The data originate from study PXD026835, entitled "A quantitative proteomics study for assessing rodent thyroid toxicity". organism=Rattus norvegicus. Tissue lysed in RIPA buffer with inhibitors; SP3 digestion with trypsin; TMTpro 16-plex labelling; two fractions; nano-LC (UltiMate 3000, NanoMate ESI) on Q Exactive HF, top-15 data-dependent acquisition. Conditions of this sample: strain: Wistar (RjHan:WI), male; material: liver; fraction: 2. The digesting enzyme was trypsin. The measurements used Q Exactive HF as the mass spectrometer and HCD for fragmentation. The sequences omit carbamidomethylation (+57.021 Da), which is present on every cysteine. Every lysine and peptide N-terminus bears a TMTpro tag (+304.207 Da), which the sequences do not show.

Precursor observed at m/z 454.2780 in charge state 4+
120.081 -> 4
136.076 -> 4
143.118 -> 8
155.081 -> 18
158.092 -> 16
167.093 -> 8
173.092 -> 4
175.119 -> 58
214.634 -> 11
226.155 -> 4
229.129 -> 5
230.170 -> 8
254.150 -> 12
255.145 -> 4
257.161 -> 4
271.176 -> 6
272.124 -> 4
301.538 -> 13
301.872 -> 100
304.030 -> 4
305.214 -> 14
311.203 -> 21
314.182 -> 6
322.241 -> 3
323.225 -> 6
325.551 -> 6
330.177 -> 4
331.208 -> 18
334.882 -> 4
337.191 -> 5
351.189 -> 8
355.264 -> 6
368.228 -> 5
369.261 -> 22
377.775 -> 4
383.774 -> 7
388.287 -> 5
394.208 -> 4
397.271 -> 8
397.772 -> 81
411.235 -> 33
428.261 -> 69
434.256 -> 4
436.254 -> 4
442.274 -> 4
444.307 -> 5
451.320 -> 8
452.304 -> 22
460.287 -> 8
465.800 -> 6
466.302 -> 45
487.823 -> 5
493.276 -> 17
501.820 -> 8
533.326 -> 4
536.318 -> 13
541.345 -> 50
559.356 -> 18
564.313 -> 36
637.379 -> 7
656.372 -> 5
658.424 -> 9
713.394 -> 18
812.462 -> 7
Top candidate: KGHAVGDIPGVR [99%]
Molecular formula: C68[13C]14H138N20[15N]4O21 | Calculated monoisotopic mass: 1813.0819 Da | Matched intensity: 57% | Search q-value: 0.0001 | Precursor neutral mass: 1813.083 Da
Marked peaks: b(2)^2 at 397.772; y(4) at 428.261; y(1) at 175.119; y(5) at 541.345; b(3)^2 at 466.302; y(4)-NH3 at 411.235; b(1)^2 at 369.261; b(3)^3 at 311.203; y(7) at 713.394; int(PG) at 155.081; y(3) at 331.208; y(1)-NH3 at 158.092; cleaved tag at 305.214; int(PGV) at 254.150; y(4)^2 at 214.634; b(4)^2 at 501.820; y(8) at 812.462; b(7)^2 at 637.379; y(3)-NH3 at 314.182; y(5)^2 at 271.176; y(6) at 656.372; y(2)-NH3 at 257.161; b(4)^3 at 334.882; int(VGD) at 272.124
Probable second peptide in the scan: MGAHVVLTAR, 3+, precursor 453.60. Ions: y(4) at 460.287; b(2) at 493.276; y(5) at 559.356; b(3) at 564.313; y(6) at 658.424